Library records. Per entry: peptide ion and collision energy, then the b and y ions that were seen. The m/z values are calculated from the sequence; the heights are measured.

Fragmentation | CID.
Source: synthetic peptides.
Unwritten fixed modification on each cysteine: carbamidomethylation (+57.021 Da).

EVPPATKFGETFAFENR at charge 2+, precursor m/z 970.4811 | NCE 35
• 807.90;2 "y14++"
• 856.43;100 "y15++"
• 884.43;2 "y7"
• 905.96;7 "y16++"
• 1070.49;4 "y9"
• 1217.56;6 "y10"
• 1345.65;2 "y11"
• 1446.70;2 "y12"
• 1614.79;2 "y14"

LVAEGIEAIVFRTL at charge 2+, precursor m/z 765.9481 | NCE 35
• 233.15;4 "y2"
• 284.20;3 "b3"
• 389.25;16 "y3"
• 413.24;7 "b4"
• 470.26;4 "b5"
• 536.32;46 "y4"
• 583.34;17 "b6"
• 624.35;3 "y11++"
• 635.39;72 "y5"
• 649.88;81 "b12++"
• 659.87;12 "y12++"
• 700.40;100 "b13++"
• 709.41;4 "y13++"
• 712.39;15 "b7"
• 748.47;31 "y6"
• 783.42;13 "b8"
• 819.51;14 "y7"
• 896.51;38 "b9"
• 948.55;25 "y8"
• 995.58;38 "b10"
• 1061.64;3 "y9"
• 1118.66;6 "y10"
• 1142.65;13 "b11"
• 1247.70;4 "y11"
• 1298.75;38 "b12"
• 1318.74;6 "y12"

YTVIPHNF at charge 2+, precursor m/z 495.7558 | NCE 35
• 166.09;10 "y1"
• 265.12;43 "b2"
• 280.13;4 "y2"
• 314.17;3 "y5++"
• 364.19;16 "b3"
• 413.22;13 "b7++"
• 414.22;9 "y7++"
• 417.19;5 "y3"
• 477.27;52 "b4"
• 514.24;88 "y4"
• 627.32;40 "y5"
• 711.38;4 "b6"
• 726.39;100 "y6"
• 825.43;6 "b7"
• 827.44;5 "y7"

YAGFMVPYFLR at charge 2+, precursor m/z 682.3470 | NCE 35
• 235.11;5 "b2"
• 288.20;1 "y2"
• 292.13;7 "b3"
• 435.27;5 "y3"
• 439.20;10 "b4"
• 463.25;1 "y7++"
• 536.79;1 "y8++"
• 565.30;2 "y9++"
• 570.24;20 "b5"
• 598.33;4 "y4"
• 600.82;2 "y10++"
• 669.31;50 "b6"
• 695.39;100 "y5"
• 766.36;1 "b7"
• 794.46;43 "y6"
• 925.50;48 "y7"
• 929.42;1 "b8"
• 1072.56;4 "y8"
• 1076.49;2 "b9"
• 1129.59;17 "y9"
• 1189.58;2 "b10"
• 1200.62;1 "y10"